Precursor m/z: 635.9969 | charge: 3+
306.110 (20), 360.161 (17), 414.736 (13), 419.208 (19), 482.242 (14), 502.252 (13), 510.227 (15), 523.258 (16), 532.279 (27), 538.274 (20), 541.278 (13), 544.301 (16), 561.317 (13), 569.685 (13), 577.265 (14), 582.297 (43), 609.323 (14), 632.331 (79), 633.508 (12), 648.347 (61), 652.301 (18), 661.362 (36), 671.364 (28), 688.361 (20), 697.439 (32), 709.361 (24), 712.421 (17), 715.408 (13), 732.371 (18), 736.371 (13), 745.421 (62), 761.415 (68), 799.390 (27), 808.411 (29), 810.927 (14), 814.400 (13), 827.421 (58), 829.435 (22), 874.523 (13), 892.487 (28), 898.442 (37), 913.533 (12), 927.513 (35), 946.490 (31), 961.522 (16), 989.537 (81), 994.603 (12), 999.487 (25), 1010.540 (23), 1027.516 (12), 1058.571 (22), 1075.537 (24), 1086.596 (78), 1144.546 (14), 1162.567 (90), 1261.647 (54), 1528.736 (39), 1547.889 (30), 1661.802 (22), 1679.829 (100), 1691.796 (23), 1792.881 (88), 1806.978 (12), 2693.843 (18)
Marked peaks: 661.362 y5, 946.490 y8, 1075.537 y9, 538.274 y9 2+, 1162.567 y10, 1261.647 y11, 1679.829 y15, 532.279 b5, 1144.546 y10-H2O, 1661.802 y15-H2O, 306.110 internal SAM(ox)
Interpretation: LLSAM(ox)LVSEGDLTEQKR
Reliability: 99%
Other contenders: none
Elemental formula: C80H140N22O29S; Precursor mass error: -9.9 ppm; Matched intensity: 23%; Cleavages seen: 7 of 16; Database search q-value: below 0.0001; Species: Homo sapiens; Order not fixed by the main ion series: S3-M5, G10-L12, T13-R17

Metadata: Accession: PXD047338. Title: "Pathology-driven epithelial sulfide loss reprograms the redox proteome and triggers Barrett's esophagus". Species sampled: Homo sapiens. Sample conditions: material: esophageal biopsy. Digestion: trypsin. These spectra were measured on timsTOF Pro 2.